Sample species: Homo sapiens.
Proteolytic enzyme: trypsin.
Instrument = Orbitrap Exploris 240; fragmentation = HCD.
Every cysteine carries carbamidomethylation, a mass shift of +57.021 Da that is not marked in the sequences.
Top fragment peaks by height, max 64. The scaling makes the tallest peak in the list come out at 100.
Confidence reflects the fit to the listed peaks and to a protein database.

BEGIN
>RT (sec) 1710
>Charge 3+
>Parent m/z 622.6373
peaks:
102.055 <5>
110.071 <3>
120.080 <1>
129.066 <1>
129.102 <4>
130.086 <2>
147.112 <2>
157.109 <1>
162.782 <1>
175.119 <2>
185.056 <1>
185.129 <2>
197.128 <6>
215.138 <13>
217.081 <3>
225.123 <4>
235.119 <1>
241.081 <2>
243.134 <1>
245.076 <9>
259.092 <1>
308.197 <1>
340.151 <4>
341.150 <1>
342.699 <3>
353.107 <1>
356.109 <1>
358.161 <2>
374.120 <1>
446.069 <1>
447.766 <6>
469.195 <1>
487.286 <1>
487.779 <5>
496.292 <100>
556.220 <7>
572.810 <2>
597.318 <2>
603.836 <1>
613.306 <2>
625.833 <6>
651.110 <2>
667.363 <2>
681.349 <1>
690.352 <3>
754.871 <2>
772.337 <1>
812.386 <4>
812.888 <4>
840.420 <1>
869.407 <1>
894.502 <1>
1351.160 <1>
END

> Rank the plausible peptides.
ELDEEGSDPPLPGRAQR
Confidence: almost certain
Other possibilities: nothing close

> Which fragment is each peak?
- 496.292: y_9^2
- 215.138: a_2
- 245.076: DE internal
- 625.833: y_12^2
- 447.766: y_8^2
- 487.779: y_9-NH3^2
- 102.055: a_1
- 812.888: y_15^2 M+1
- 225.123: b_2-H2O
- 340.151: b_3-H2O
- 812.386: y_15^2
- 342.699: y_6^2
- 690.352: y_13^2
- 217.081: DE-CO internal
- 175.119: y_1
- 754.871: y_14^2
- 667.363: y_6-NH3
- 241.081: EE-H2O internal
- 358.161: b_3
- 597.318: y_11^2
- 469.195: b_4-H2O
- 356.109: DEE-H2O internal
- 243.134: b_2
- 374.120: DEE internal
- 308.197: PPL internal
- 259.092: EE internal
- 681.349: y_13-H2O^2
- 157.109: y_1-H2O